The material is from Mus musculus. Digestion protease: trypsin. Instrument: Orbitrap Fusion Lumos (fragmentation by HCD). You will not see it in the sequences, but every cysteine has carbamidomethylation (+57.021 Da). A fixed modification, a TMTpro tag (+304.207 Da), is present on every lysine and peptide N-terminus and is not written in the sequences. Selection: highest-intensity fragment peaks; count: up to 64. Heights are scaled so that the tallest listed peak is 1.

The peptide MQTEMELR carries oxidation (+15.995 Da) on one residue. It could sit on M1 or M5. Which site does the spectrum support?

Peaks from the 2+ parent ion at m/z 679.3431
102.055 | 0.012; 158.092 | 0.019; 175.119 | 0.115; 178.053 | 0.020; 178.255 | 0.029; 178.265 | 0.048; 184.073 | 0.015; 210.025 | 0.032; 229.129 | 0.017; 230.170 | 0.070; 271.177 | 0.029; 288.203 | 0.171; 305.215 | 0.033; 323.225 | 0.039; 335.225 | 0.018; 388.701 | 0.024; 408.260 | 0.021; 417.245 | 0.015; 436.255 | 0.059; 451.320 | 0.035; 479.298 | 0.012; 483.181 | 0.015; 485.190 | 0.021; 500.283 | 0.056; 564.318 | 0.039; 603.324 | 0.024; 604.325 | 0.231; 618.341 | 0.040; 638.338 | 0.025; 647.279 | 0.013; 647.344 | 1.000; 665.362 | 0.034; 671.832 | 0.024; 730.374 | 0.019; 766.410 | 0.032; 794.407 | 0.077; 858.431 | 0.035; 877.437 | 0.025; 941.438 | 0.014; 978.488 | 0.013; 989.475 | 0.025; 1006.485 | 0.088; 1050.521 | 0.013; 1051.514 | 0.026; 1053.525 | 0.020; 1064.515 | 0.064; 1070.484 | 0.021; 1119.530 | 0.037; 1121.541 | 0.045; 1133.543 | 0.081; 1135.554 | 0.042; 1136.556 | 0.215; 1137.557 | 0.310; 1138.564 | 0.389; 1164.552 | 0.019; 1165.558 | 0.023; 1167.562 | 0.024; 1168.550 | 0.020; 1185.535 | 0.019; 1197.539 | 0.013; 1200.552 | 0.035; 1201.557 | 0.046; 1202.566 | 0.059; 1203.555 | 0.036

The evidence from b1 at 436.255, b2 at 564.318 and b4 at 794.407 fits M5 and not M1. Modified at M5: MQTEM(ox)ELR.

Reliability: 99%
Assigned peaks:
mz,ion
175.119,y1
288.203,y2
417.245,y3
436.255,b1
564.318,b2
665.362,b3
794.407,b4
941.438,b5
1070.484,b6
158.092,y1-17
271.177,y2-17
500.283,y4-64
730.374,y6-64
858.431,y7-64
647.344,b3-18
877.437,b5-64
1006.485,b6-64
1165.558,b7-18
408.260,a1
766.410,a4
102.055,Imm-E
305.215,cleaved tag